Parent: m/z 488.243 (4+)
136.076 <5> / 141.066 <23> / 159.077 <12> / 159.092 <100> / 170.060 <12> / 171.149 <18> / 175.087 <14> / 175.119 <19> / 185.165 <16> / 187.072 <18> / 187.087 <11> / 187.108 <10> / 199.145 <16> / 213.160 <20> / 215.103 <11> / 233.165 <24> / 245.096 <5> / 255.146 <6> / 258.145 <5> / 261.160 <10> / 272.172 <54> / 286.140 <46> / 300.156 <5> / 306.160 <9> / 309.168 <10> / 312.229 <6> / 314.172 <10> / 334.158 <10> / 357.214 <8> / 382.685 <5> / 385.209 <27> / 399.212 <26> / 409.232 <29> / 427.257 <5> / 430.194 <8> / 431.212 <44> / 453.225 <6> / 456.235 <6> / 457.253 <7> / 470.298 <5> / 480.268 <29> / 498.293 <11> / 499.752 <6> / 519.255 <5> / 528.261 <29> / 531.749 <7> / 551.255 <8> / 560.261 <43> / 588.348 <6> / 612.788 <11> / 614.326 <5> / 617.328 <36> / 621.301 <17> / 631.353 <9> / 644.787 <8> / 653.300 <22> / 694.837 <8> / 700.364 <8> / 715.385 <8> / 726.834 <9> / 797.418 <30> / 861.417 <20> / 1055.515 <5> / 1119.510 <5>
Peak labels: 175.119 y1 +R, 272.172 y2 +P, 409.232 y3 +H, 480.268 y4 +A, 617.328 y5 +H, 309.168 y5²⁺, 382.685 y6²⁺ +M(ox), 861.417 y7 +P, 431.212 y7²⁺, 531.749 y9²⁺ +SN, 1119.510 y10 +G, 560.261 y10²⁺, 653.300 y11²⁺ +W, 726.834 y12²⁺ +F, 187.072 b2 +AD, 286.140 b3 +V, 385.209 b4 +V, 498.293 b5 +L, 255.146 y2-NH3, 700.364 y6-CH4SO, 797.418 y7-CH4SO, 399.212 y7-CH4SO²⁺, 499.752 y9-CH4SO²⁺, 1055.515 y10-CH4SO, 528.261 y10-CH4SO²⁺, 551.255 y10-H2O²⁺, 621.301 y11-CH4SO²⁺, 644.787 y11-NH3²⁺, 694.837 y12-CH4SO²⁺, 159.077 a2, 258.145 a3, 357.214 a4, 470.298 a5, 171.149 internal VV-CO, 185.165 internal VL-CO, 187.108 internal DV-CO, 199.145 internal VV, 213.160 internal VL, 215.103 internal DV, 233.165 internal LF-CO, 245.096 internal PM(ox), 261.160 internal LF, 306.160 internal FW-CO, 312.229 internal VVL, 314.172 internal DVV, 334.158 internal FW, 427.257 internal DVVL, 159.092 immonium W
Sequences that fit:
- ADVVLFWGSNPM(ox)HAHPR, probability 0.99
Modified residues: oxidation on M12
Formula: C88H128N26O23S
Share of listed intensity explained: 86%
Cleavages seen: 14 of 16
Organism: Methanococcus maripaludis
Residues the ladder does not order: A1-D2, S9-N10

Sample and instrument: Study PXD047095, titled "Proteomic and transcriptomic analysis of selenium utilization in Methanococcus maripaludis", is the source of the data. The biological material was derived from Methanococcus maripaludis. Experimental condition: strain: JJ (DSM 2067); genome: CP026606; material: cells; medium: McSe medium. Protease used: trypsin. The mass spectrometer used was Q Exactive, with HCD as the fragmentation method.